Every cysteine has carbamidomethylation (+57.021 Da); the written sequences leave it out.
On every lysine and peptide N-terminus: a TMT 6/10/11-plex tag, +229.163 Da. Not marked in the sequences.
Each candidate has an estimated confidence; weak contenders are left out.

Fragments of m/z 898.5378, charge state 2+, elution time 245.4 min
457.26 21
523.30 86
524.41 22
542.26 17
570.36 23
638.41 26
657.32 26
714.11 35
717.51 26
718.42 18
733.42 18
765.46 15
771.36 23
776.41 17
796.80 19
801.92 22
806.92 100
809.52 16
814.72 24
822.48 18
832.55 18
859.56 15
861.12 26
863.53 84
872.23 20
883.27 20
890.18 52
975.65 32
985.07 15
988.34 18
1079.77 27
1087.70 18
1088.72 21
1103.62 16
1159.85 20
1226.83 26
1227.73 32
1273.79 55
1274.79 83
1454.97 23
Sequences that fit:
1. LNIFSGILADFK (near certain)
PTMs: only the fixed ones | Theoretical neutral mass: 1795.0650 Da | Share of listed intensity explained: 35% | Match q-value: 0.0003 | Residues whose order the peaks leave open: L1-N2, S5-I7, F11-K12
Peak annotations:
y2: 523.30
y3: 638.41
y5: 822.48
y8: 1079.77
y9: 1226.83
b2: 457.26
b3: 570.36
b4: 717.51
b8: 1087.70
b10: 1273.79
y7-17: 975.65
a3: 542.26
a5: 776.41
y2 M+1: 524.41

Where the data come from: Biological source: Rattus norvegicus. Sample details: strain: Han Wistar (RjHan:WI); time: 12 weeks on diet; diet: CDAA and CSAA animals mixed in one TMT plex. Enzyme used for proteolysis: trypsin. Acquisition details: instrument Orbitrap Fusion Lumos, fragmentation CID. Fragment tolerance: 0.5 m/z.